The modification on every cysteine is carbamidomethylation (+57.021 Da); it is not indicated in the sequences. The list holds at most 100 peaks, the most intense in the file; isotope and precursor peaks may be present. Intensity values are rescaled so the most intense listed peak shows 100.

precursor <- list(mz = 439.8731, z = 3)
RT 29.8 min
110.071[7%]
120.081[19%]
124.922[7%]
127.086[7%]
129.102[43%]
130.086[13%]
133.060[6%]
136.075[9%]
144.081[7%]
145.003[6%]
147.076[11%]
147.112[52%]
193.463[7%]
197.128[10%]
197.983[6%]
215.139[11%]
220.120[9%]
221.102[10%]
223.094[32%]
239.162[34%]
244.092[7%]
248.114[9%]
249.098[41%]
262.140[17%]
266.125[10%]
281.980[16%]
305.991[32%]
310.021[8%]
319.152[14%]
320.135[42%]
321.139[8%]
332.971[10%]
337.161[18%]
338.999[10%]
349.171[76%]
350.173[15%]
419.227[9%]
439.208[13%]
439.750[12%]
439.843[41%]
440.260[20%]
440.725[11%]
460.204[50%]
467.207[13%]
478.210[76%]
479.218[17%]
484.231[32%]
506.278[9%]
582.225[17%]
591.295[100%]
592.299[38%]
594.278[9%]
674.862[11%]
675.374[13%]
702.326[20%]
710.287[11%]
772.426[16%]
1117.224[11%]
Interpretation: QHAFN[Deamidated]QLESDK (90%); else QHAFNQ[Deamidated]LESDK (10%)
Theoretical neutral mass: 1316.5997 Da
Precursor mass error: -1.7 ppm
Neutral mass: 1316.597 Da
Stretches of unproven order: Q1-H2, N5-Q6
Interpreted peaks (top candidate):
y1 147.112
y2 262.140
y3 349.171
y4 478.210
y5 591.295
b2 266.125
b3 337.161
b4 484.231
y1-18 129.102
y1-17 130.086
y4-18 460.204
y6-17 702.326
b2-18 248.114
b2-17 249.098
b3-18 319.152
b3-17 320.135
b4-17 467.207
b5-17 582.225
b6-17 710.287
N[Deamidated]Q internal 244.092
imm(H) 110.071
imm(F) 120.081
b3-17 isotope 321.139
y3 isotope 350.173
y4 isotope 479.218
y5 isotope 592.299

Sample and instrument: Sample from Homo sapiens. The digesting enzyme was trypsin. The experiment used HCD for fragmentation.